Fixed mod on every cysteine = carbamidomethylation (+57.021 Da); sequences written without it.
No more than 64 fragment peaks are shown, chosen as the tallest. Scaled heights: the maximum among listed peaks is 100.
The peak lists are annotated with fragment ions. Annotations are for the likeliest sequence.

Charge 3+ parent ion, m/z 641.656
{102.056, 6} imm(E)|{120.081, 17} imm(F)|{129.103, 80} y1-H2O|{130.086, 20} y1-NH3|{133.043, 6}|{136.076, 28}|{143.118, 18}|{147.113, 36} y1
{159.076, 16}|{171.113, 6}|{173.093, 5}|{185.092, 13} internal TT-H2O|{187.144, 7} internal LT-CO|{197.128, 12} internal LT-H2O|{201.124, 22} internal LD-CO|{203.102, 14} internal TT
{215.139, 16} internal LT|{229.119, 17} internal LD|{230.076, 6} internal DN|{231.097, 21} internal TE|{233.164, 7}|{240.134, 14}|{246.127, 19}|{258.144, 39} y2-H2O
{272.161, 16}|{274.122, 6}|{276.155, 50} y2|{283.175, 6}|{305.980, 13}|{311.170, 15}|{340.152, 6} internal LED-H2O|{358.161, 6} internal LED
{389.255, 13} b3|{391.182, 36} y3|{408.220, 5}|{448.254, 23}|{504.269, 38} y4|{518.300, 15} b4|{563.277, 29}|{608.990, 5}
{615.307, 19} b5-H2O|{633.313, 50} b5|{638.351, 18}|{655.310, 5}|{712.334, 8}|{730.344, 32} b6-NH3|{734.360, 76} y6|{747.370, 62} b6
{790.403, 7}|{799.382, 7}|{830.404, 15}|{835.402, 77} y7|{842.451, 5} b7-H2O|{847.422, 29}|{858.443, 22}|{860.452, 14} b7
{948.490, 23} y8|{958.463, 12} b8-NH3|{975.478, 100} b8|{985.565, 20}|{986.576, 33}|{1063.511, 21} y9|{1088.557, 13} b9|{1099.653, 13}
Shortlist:
1) KFLEDNLDLTTEIDEK (secure, 99%)
Modified residues: none
Chemical formula: C84H135N19O32
Theoretical neutral mass: 1921.9521 Da
Residues whose order the peaks leave open: K1-L3, T11-E12

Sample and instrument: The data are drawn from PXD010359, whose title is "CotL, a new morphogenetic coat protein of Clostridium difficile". In terms of species, the sample is from Clostridioides difficile 630. Conditions of this sample: strain: 630; material: spores; extract: total spore proteins, urea 8 M. The proteins had been digested by trypsin. Spectra from Q Exactive HF, fragmentation method HCD.